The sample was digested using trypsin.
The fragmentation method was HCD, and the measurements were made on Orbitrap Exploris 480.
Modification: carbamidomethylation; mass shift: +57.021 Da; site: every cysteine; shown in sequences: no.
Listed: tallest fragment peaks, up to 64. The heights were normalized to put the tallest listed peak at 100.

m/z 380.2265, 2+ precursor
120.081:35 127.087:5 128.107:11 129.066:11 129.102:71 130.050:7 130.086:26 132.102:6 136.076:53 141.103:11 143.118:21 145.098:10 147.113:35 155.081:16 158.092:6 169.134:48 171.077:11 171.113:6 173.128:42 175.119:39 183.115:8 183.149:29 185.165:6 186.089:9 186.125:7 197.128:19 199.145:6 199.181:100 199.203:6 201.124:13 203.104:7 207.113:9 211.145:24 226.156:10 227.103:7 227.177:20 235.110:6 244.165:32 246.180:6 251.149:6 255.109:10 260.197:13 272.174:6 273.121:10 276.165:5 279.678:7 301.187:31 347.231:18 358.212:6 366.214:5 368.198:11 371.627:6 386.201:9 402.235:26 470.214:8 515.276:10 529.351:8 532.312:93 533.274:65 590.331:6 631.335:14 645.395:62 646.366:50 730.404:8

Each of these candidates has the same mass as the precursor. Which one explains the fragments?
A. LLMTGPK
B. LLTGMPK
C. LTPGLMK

LLMTGPK, option A. The matched b and y ions number 8 for A, 5 for B and 2 for C.

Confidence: very high
Marked peaks: 199.181 (a2), 129.102 (y1-H2O), 533.274 (y5), 646.366 (y6), 147.113 (y1), 244.165 (y2), 301.187 (y3), 130.086 (y1-NH3), 402.235 (y4), 227.177 (b2), 226.156 (y2-H2O), 358.212 (b3)